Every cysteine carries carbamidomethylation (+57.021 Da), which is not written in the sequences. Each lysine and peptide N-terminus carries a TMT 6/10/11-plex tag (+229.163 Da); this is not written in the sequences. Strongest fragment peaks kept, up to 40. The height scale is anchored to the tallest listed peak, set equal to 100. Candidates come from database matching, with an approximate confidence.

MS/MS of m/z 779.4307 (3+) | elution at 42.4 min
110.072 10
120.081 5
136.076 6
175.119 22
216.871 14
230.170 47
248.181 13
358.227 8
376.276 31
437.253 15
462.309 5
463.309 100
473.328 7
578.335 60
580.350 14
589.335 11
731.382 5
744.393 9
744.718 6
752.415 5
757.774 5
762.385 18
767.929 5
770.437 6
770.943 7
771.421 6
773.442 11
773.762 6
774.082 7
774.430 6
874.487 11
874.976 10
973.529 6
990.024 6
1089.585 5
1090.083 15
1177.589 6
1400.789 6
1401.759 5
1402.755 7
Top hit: QLMAEKPQFTDVVSER
Probability correct: 90%
Formula: C97[13C]8H172N24[15N]2O31S | Precursor error: +3.9 ppm | Explained intensity: 27% | Bonds covered: 6 of 15 | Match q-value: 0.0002 | Stretches of unproven order: L2-E5, P7-D11, S14-E15
Peak labels: 230.170 = cleaved tag, 175.119 = y1, 580.350 = b6(2+), 589.335 = y5, 874.487 = b11(2+), 358.227 = b1, 1177.589 = y10, 990.024 = y15(2+), 773.762 = precursor-17(3+), 973.529 = b13(2+), 767.929 = y11(2+), 120.081 = Imm-F

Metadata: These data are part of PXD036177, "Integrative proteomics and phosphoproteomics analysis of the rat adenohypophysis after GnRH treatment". Source species: Rattus norvegicus. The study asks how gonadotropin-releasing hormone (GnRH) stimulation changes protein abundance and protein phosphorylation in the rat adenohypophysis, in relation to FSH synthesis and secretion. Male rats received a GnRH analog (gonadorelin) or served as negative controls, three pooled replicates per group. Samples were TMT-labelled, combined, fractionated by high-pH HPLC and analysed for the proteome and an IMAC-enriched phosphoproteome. Recorded for this sample: material: adenohypophysis; multiplexed conditions: negative control and GnRH (gonadorelin) treated. enzyme=trypsin. Acquisition details: instrument Q Exactive HF, fragmentation HCD.